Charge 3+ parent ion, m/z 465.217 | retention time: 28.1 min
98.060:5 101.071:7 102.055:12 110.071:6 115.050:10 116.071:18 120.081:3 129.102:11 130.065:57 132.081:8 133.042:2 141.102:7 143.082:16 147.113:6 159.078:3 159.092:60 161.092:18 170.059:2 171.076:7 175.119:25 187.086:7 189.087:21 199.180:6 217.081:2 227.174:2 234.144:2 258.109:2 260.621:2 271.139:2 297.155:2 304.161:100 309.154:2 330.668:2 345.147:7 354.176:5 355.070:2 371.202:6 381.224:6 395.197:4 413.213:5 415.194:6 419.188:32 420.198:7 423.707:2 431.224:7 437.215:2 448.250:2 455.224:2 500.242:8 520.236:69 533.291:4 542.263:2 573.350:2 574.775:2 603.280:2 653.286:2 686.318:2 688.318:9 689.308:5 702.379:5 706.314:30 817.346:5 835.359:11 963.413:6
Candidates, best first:
1. STK(+114.04)QEWTDER, probability 99%
Chemical formula: C57H88N18O23; Theoretical neutral mass: 1392.6270 Da; Backbone bonds with an ion: 8 of 9; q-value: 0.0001; Protein match: GRB2-associated-binding protein 3 (Gab3, Q8BSM5); Residues: 582-591
Marked peaks:
101.071 imm. Q
102.055 imm. E
159.092 imm. W
161.092 a2
171.076 b2-H2O
175.119 y1
189.087 b2
217.081 internal-TD
258.109 internal-QE
260.621 y4++
271.139 b4-H2O++
304.161 y2
345.147 y5-NH3++
371.202 internal-K(+114.04)Q
413.213 b3-H2O
419.188 y3
431.224 b3
500.242 internal-K(+114.04)QE
520.236 y4
603.280 y8++
706.314 y5
817.346 y6-H2O
835.359 y6
963.413 y7

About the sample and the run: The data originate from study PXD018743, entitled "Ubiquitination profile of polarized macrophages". The analysed material came from Mus musculus. The sample: material: macrophages; treatment: vehicle (PBS); extract: K-ε-GG ubiquitin remnant peptide enrichment. Proteins were digested with trypsin. Acquired on Q Exactive with HCD.